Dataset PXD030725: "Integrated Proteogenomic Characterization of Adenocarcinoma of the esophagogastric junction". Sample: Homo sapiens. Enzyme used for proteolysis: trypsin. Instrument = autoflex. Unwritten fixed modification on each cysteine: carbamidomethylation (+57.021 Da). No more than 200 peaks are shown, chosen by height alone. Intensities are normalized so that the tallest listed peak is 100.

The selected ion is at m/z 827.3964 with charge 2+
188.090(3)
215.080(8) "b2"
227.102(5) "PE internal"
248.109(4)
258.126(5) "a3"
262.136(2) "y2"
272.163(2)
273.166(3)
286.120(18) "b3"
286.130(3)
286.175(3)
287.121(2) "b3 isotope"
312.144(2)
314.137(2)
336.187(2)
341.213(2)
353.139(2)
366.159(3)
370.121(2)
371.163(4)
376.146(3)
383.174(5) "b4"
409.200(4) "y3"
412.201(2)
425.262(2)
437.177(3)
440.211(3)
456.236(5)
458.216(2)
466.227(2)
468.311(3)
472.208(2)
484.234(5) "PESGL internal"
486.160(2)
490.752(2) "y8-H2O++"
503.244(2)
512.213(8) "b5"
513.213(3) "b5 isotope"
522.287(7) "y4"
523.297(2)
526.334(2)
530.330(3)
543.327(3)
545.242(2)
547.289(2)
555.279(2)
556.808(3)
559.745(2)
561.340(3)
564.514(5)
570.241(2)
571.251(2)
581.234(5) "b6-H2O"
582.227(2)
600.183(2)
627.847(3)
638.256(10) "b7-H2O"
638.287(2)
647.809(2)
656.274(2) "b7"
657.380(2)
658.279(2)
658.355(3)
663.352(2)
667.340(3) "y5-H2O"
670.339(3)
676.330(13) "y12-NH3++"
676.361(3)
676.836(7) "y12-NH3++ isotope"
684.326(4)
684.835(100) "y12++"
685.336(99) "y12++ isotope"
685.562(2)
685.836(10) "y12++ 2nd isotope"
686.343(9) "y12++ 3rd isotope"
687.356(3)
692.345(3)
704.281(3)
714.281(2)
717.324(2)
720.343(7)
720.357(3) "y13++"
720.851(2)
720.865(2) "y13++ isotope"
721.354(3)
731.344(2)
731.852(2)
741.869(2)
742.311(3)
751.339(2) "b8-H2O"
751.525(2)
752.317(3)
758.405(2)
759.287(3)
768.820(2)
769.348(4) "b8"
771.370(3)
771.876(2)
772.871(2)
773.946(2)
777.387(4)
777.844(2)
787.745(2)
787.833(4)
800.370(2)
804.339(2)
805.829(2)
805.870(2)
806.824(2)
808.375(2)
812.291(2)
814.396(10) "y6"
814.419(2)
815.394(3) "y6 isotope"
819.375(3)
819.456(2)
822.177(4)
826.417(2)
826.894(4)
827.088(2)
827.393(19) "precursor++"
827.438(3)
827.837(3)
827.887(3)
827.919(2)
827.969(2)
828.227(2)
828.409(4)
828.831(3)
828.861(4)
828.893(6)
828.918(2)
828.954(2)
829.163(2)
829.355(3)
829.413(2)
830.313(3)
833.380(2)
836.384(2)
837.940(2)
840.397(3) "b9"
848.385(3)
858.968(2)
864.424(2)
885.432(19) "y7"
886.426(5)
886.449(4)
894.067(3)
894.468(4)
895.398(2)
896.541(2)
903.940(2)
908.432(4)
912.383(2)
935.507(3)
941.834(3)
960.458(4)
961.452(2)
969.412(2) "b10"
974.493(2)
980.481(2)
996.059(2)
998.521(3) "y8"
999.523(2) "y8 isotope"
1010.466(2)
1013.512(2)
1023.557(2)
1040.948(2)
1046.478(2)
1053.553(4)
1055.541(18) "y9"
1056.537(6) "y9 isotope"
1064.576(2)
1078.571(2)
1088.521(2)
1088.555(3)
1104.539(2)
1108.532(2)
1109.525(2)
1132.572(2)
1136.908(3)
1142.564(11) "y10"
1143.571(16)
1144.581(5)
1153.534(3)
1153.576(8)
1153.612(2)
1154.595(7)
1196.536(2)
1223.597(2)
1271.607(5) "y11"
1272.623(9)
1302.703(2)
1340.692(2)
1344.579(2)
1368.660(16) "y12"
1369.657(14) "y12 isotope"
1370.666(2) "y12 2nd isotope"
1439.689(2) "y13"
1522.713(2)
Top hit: [Delta:H(2)C(2)]-MGAPESGLAEYLFDK
Conf.: 0.85
Also possible: another sequence or form (0.15)
Mods: an acetaldehyde adduct on the N-terminus | Theoretical neutral mass: 1652.7756 Da | Matched intensity: 52% | Backbone bonds with an ion: 12 of 14 | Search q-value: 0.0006 | Protein match: Ferritin heavy chain (FTH1, P02794) | Protein positions: 159-173 | Measured neutral mass: 1652.778 Da | Order not fixed by the main ion series: M1-G2, D14-K15